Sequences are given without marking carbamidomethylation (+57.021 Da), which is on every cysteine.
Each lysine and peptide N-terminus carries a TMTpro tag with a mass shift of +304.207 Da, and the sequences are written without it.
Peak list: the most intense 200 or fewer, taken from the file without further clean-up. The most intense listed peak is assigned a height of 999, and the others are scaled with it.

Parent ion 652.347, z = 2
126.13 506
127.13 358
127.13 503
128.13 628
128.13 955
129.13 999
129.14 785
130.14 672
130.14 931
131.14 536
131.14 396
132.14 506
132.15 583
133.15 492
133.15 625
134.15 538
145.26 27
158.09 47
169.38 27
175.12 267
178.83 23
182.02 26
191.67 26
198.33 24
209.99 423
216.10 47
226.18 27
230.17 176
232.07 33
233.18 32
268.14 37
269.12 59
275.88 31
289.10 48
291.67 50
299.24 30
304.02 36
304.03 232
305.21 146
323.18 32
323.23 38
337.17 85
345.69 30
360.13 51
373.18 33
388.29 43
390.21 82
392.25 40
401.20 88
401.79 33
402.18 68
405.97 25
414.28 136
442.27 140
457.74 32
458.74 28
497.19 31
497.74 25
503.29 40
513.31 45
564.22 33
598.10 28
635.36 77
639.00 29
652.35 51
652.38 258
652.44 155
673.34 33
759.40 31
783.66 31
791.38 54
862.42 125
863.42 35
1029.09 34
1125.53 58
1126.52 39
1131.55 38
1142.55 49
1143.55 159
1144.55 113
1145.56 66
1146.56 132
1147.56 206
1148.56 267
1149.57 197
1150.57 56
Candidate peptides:
  HACQLSQR - almost certain, 98%
PTMs: only the fixed ones
Cleavages seen: 6 of 7
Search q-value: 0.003
Order not fixed by the main ion series: S6-Q7
Fragment assignments: y1 at 175.12; y3 at 390.21; y4 at 503.29; y6 at 791.38; y7 at 862.42; b1 at 442.27; b2 at 513.31; b3 at 673.34; b4²⁺ at 401.20; b5²⁺ at 457.74; y1-NH3 at 158.09; y3-NH3 at 373.18; a1 at 414.28; precursor²⁺ at 652.35; internal ACQ at 360.13; internal CQL at 402.18; tag ion at 305.21; reporter at 126.13; reporter at 127.13; reporter at 127.13; reporter at 128.13; reporter at 128.13; reporter at 129.13; reporter at 129.14; reporter at 130.14; reporter at 130.14; reporter at 131.14; reporter at 131.14; reporter at 132.14; reporter at 132.15; reporter at 133.15; reporter at 133.15; reporter at 134.15; y7 iso1 at 863.42

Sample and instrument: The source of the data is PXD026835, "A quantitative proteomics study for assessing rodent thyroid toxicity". Species of origin: Rattus norvegicus. Sample details: strain: Wistar (RjHan:WI), male; material: liver; fraction: 1. The protease used was trypsin. Spectra were recorded on Q Exactive HF using HCD fragmentation.